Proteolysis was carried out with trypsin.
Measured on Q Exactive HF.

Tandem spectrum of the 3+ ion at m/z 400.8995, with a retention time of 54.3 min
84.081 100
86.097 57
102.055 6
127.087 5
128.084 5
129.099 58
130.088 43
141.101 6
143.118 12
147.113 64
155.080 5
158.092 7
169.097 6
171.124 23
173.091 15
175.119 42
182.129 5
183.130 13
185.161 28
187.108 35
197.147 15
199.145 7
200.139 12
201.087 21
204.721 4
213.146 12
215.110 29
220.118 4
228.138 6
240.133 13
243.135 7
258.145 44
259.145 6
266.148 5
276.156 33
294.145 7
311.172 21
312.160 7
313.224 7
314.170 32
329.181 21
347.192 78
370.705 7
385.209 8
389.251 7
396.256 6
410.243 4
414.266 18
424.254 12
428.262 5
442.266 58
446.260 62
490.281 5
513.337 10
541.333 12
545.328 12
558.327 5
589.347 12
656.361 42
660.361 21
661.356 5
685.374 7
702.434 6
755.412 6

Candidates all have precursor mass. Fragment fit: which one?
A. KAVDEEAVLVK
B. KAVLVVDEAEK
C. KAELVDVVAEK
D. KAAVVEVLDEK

KAELVDVVAEK (C).

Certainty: 99%
Interpreted peaks: [(84.08, "Imm-K-NH3"), (86.10, "Imm-L/I"), (102.06, "Imm-E"), (130.09, "y1-NH3"), (147.11, "y1"), (173.09, "AE-CO internal"), (182.13, "b2-H2O"), (199.15, "VV internal"), (200.14, "b2"), (201.09, "AE internal"), (243.14, "EL internal"), (258.15, "y2-H2O"), (276.16, "y2"), (311.17, "b3-H2O"), (314.17, "AEL internal"), (329.18, "b3"), (347.19, "y3"), (385.21, "DVVA internal"), (424.25, "b4-H2O"), (442.27, "b4"), (446.26, "y4"), (513.34, "a5"), (541.33, "b5"), (545.33, "y5"), (656.36, "b6"), (660.36, "y6")]